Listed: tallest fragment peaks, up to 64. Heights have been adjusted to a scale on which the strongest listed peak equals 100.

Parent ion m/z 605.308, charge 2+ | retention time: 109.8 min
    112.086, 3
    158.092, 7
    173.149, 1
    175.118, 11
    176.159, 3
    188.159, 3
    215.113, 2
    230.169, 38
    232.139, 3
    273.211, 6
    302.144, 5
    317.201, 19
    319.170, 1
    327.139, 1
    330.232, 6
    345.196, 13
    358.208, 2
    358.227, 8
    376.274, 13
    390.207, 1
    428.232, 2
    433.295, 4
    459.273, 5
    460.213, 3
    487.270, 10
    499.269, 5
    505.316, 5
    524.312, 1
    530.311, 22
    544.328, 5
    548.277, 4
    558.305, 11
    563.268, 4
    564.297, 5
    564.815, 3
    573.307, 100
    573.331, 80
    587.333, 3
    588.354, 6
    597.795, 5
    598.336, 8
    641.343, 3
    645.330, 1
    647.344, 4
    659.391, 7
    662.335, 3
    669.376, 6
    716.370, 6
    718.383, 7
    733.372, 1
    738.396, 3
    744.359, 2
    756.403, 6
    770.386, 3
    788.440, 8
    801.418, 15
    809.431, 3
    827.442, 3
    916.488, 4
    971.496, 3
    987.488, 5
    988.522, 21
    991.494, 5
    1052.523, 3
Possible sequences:
* [TMT6plex]-DM[Oxidation]AVASASGR (prob. 0.99)
Formula: C45[13C]4H85N14[15N]O18S
Monoisotopic mass: 1208.6022 Da
Share of listed intensity explained: 49%
Bonds covered: 9 of 9
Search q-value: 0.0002
Protein: EF-hand domain-containing protein (CHLRE_09g399215v5, A0A2K3DEV8)
Protein's organism: Chlamydomonas reinhardtii
Neutral mass: 1208.601 Da
Identified fragments:
    112.086, 3 [imm R-NH3]
    158.092, 7 [y1-NH3]
    173.149, 1 [?]
    175.118, 11 [y1]
    176.159, 3 [?]
    188.159, 3 [?]
    215.113, 2 [y2-NH3]
    230.169, 38 [intact tag]
    232.139, 3 [y2]
    273.211, 6 [?]
    302.144, 5 [y3-NH3]
    317.201, 19 [a1]
    319.170, 1 [y3]
    327.139, 1 [?]
    330.232, 6 [?]
    345.196, 13 [b1]
    358.208, 2 [?]
    358.227, 8 [?]
    376.274, 13 [?]
    390.207, 1 [y4]
    428.232, 2 [b2-CH4SO]
    433.295, 4 [?]
    459.273, 5 [?]
    460.213, 3 [y5-NH3]
    487.270, 10 [?]
    499.269, 5 [b3-CH4SO]
    505.316, 5 [?]
    524.312, 1 [?]
    530.311, 22 [?]
    544.328, 5 [?]
    548.277, 4 [y6]
    558.305, 11 [?]
    563.268, 4 [b3]
    564.297, 5 [?]
    564.815, 3 [?]
    573.307, 100 [precursor-CH4SO 2+]
    573.331, 80 [?]
    587.333, 3 [?]
    588.354, 6 [?]
    597.795, 5 [?]
    598.336, 8 [b4-CH4SO]
    641.343, 3 [?]
    645.330, 1 [?]
    647.344, 4 [y7]
    659.391, 7 [?]
    662.335, 3 [b4]
    669.376, 6 [b5-CH4SO]
    716.370, 6 [?]
    718.383, 7 [y8]
    733.372, 1 [b5]
    738.396, 3 [?]
    744.359, 2 [?]
    756.403, 6 [b6-CH4SO]
    770.386, 3 [?]
    788.440, 8 [?]
    801.418, 15 [y9-CH4SO]
    809.431, 3 [?]
    827.442, 3 [b7-CH4SO]
    916.488, 4 [?]
    971.496, 3 [b9-CH4SO]
    987.488, 5 [?]
    988.522, 21 [?]
    991.494, 5 [?]
    1052.523, 3 [?]

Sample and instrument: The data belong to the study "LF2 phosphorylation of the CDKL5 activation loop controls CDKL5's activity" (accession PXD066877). The sample analysed here came from Chlamydomonas reinhardtii. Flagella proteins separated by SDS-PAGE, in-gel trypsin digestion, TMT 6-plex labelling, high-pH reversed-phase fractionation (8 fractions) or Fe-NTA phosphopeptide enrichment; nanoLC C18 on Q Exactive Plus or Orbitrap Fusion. Sample conditions: method: TMT 6-plex, Q Exactive Plus. The peptides come from proteins digested with trypsin. Method used for fragmentation: HCD.